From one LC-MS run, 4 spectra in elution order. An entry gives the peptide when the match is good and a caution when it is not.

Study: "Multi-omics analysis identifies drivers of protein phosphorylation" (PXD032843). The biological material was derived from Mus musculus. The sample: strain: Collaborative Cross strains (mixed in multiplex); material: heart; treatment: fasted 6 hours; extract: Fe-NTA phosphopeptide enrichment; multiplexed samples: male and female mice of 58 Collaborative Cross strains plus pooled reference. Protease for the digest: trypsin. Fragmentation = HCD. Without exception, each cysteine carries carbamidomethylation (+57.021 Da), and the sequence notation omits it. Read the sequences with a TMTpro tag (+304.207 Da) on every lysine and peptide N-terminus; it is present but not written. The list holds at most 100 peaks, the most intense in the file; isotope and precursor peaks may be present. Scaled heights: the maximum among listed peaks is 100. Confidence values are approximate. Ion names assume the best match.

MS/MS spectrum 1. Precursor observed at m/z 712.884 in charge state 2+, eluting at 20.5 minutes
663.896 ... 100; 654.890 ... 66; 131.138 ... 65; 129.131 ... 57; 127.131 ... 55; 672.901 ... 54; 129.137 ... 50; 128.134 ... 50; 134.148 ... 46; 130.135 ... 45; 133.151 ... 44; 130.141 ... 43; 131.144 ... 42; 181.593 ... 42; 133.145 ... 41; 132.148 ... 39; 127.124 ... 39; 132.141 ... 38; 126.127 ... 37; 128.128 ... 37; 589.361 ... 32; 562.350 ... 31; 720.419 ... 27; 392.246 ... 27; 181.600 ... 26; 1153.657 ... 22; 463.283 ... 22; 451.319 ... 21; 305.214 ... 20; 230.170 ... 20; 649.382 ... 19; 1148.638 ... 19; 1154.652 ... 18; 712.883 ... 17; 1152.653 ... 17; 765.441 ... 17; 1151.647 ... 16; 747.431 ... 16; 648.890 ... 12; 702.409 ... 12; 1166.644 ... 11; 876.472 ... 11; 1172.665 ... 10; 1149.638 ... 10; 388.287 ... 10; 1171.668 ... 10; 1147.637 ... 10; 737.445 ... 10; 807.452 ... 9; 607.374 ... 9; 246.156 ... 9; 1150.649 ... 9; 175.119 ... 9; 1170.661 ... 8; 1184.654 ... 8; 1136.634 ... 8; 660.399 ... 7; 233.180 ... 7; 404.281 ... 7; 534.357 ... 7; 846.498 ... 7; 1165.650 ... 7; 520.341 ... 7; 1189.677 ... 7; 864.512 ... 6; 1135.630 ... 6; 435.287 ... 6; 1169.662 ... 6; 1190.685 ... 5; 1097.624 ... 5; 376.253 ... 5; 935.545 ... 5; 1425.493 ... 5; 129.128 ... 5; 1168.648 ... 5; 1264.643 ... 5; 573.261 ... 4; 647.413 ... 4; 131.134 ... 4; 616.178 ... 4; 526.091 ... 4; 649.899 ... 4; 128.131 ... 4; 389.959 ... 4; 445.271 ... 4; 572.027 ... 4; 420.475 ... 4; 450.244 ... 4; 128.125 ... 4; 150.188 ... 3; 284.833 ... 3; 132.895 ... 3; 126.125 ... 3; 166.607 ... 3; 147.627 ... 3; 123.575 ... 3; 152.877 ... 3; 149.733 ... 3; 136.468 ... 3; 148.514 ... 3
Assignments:
- y1, 451.319
- b1, 392.246
- b2, 463.283
- b3, 562.350
- b4, 649.382
- b5, 720.419
- b6, 807.452
- y2-H3PO4, 520.341
- y3-H3PO4, 607.374
- y5-H3PO4, 765.441
- y6-H3PO4, 864.512
- y7-H3PO4, 935.545
- b2-H2O, 445.271
- b5-H2O, 702.409
- b7-H3PO4, 876.472
- a2, 435.287
- a3, 534.357
- p-H3PO4 2+, 663.896
- p 2+, 712.883
- intact tag, 305.214
- reporter ion, 126.125
- reporter ion, 126.127
- reporter ion, 127.124
- reporter ion, 127.131
- reporter ion, 128.125
- reporter ion, 128.128
- reporter ion, 128.131
- reporter ion, 128.134
- reporter ion, 129.128
- reporter ion, 129.131
- reporter ion, 129.137
- reporter ion, 130.135
- reporter ion, 130.141
- reporter ion, 131.134
- reporter ion, 131.138
- reporter ion, 131.144
- reporter ion, 132.141
- reporter ion, 132.148
- reporter ion, 133.145
- reporter ion, 133.151
- reporter ion, 134.148
Likeliest peptide: SAVSASS[Phospho]K
ID confidence: confident
Other contenders: nothing close
Explained intensity: 64%; From protein: Cytochrome b-c1 complex subunit 7 (Uqcrb, Q9D855); Order not fixed by the main ion series: none

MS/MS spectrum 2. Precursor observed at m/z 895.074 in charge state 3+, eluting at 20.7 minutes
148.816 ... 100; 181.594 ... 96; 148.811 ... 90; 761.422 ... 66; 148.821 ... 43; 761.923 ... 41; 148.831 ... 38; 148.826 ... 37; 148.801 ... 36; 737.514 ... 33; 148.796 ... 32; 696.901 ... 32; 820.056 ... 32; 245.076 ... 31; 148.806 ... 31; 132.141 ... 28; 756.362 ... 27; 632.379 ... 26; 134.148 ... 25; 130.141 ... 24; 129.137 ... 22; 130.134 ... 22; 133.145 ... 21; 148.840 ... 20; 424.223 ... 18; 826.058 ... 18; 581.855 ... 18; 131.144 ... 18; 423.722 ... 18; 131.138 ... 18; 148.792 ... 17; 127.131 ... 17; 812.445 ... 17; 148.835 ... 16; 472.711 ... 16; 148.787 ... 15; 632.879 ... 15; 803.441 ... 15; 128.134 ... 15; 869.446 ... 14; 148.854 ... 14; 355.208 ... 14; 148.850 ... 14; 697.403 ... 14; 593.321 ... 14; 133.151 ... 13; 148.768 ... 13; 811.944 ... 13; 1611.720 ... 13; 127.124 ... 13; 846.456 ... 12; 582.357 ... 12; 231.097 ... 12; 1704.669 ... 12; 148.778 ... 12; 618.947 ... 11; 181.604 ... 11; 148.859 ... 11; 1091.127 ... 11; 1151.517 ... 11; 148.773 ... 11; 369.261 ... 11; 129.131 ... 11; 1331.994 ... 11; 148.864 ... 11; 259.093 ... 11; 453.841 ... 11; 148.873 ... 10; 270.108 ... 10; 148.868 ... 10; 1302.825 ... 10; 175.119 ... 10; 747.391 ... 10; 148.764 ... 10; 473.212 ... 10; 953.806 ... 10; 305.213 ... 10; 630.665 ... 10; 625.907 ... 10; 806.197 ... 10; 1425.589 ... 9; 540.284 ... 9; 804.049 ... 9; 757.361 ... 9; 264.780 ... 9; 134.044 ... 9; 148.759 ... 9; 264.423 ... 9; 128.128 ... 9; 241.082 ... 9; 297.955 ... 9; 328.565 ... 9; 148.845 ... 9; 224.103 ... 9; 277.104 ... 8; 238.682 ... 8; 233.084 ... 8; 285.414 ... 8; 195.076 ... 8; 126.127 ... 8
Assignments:
- b1, 737.514
- b1 2+, 369.261
- b5 2+, 581.855
- b6 2+, 632.379
- b7 2+, 696.901
- b8 2+, 761.422
- b9 2+, 811.944
- y2-H2O, 245.076
- b10-H3PO4 2+, 846.456
- intact tag, 305.213
- reporter ion, 126.127
- reporter ion, 127.124
- reporter ion, 127.131
- reporter ion, 128.128
- reporter ion, 128.134
- reporter ion, 129.131
- reporter ion, 129.137
- reporter ion, 130.134
- reporter ion, 130.141
- reporter ion, 131.138
- reporter ion, 131.144
- reporter ion, 132.141
- reporter ion, 133.145
- reporter ion, 133.151
- reporter ion, 134.148
- b5 2+ isotope, 582.357
- b6 2+ isotope, 632.879
- b7 2+ isotope, 697.403
- b8 2+ isotope, 761.923
- b9 2+ isotope, 812.445
Likeliest peptide: KPAQETEETS[Phospho]SQESAEED
ID confidence: tentative
Other contenders: KPAQETEETSSQES[Phospho]AEED, doubtful; KPAQETEETSS[Phospho]QESAEED, doubtful
Positional isomers that this scan does not fully resolve.
From protein: High mobility group protein HMGI-C (Hmga2, P52927)

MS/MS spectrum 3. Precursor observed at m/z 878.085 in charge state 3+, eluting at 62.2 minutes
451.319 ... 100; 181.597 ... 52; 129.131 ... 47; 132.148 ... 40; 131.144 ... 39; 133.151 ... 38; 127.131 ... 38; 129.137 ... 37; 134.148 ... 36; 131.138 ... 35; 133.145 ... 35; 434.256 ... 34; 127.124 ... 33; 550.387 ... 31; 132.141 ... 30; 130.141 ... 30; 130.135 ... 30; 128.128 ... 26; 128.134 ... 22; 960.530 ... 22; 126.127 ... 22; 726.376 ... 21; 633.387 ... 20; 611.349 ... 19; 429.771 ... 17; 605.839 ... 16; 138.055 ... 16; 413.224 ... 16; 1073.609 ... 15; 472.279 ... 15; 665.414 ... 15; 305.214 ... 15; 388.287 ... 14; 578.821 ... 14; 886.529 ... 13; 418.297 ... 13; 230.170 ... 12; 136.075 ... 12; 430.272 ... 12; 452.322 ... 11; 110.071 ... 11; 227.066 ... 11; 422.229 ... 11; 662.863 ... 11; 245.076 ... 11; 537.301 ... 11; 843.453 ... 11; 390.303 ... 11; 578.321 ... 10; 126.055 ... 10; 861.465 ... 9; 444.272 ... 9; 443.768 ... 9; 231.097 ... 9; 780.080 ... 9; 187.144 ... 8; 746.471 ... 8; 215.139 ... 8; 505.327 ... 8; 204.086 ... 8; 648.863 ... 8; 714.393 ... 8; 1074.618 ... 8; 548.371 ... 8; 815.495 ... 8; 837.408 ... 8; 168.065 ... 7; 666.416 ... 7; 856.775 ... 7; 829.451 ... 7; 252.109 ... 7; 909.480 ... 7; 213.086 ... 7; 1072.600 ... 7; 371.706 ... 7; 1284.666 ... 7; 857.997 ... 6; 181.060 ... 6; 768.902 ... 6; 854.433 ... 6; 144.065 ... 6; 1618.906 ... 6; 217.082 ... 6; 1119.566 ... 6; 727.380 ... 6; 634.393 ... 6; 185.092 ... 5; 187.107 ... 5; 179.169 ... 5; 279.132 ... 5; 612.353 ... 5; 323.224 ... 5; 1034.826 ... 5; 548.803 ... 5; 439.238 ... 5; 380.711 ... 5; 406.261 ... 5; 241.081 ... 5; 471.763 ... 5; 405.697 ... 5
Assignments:
- y1, 451.319
- y2, 611.349
- y3, 726.376
- y4, 854.433
- b1, 418.297
- b2, 505.327
- b3, 633.387
- b4, 746.471
- y4-NH3, 837.408
- b5-H3PO4, 815.495
- b6-H3PO4, 886.529
- b8-H3PO4, 1072.600
- a1, 390.303
- Y immonium, 136.075
- intact tag, 305.214
- reporter ion, 126.127
- reporter ion, 127.124
- reporter ion, 127.131
- reporter ion, 128.128
- reporter ion, 128.134
- reporter ion, 129.131
- reporter ion, 129.137
- reporter ion, 130.135
- reporter ion, 130.141
- reporter ion, 131.138
- reporter ion, 131.144
- reporter ion, 132.141
- reporter ion, 132.148
- reporter ion, 133.145
- reporter ion, 133.151
- reporter ion, 134.148
- y1 isotope, 452.322
- y2 isotope, 612.353
- b3 isotope, 634.393
- y3 isotope, 727.380
Likeliest peptide: LSQIS[Phospho]AGETEYNTQDCK
ID confidence: confident
Other contenders: nothing close
Explained intensity: 56%; From protein: Neurobeachin like 1 (Nbeal1, E9PYP2); Order not fixed by the main ion series: S5-T13

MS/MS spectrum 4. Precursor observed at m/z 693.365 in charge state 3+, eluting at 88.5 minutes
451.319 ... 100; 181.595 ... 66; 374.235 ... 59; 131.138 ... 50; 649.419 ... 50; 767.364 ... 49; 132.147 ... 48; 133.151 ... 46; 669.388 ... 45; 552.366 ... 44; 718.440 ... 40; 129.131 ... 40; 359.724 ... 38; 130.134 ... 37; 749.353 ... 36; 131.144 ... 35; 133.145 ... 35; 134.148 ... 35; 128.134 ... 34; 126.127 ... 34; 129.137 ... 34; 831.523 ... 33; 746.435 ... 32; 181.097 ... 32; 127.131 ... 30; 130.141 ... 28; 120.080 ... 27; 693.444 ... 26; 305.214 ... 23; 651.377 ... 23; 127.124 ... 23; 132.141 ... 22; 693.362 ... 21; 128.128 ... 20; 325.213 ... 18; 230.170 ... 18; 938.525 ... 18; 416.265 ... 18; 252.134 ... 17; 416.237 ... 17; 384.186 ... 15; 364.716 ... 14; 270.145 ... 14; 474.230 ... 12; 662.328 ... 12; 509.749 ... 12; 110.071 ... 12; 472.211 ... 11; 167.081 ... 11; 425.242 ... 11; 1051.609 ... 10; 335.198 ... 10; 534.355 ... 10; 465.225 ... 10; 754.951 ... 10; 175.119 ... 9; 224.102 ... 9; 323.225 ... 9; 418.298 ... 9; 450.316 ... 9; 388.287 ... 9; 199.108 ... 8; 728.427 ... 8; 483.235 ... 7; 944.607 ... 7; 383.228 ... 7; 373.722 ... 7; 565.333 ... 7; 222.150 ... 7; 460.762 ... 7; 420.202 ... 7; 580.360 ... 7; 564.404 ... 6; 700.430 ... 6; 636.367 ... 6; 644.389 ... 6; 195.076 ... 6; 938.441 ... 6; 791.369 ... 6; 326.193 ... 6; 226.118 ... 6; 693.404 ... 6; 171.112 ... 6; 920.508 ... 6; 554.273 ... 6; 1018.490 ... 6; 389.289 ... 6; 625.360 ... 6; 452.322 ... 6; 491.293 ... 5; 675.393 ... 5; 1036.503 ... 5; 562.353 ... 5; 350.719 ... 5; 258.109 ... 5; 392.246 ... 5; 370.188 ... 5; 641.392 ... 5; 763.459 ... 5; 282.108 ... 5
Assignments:
- y1, 451.319
- y2, 552.366
- y3, 649.419
- y3 2+, 325.213
- b1, 472.211
- b4, 767.364
- b7, 1036.503
- y2-H2O, 534.355
- y4-H3PO4, 718.440
- y4-H3PO4 2+, 359.724
- y5-H3PO4, 831.523
- y5-H3PO4 2+, 416.265
- y6-H3PO4, 944.607
- y12-H3PO4 2+, 754.951
- b4-H3PO4, 669.388
- b4-H2O, 749.353
- b7-H3PO4, 938.525
- b7-H2O, 1018.490
- b8-H3PO4, 1051.609
- p 3+, 693.362
- internal PT-CO, 171.112
- internal PT-H2O, 181.097
- internal PT, 199.108
- internal PTA-H2O, 252.134
- internal PTA, 270.145
- internal PTAL, 383.228
- intact tag, 305.214
- reporter ion, 126.127
- reporter ion, 127.124
- reporter ion, 127.131
- reporter ion, 128.128
- reporter ion, 128.134
- reporter ion, 129.131
- reporter ion, 129.137
- reporter ion, 130.134
- reporter ion, 130.141
- reporter ion, 131.138
- reporter ion, 131.144
- reporter ion, 132.141
- reporter ion, 132.147
- reporter ion, 133.145
- reporter ion, 133.151
- reporter ion, 134.148
- y1 isotope, 452.322
Likeliest peptide: S[Phospho]PPTPTALLS[Phospho]PTK
ID confidence: confident
Other contenders: nothing close
Explained intensity: 66%; From protein: Palladin (Palld, Q9ET54); Order not fixed by the main ion series: P2-T4, P5-A7, L8-S10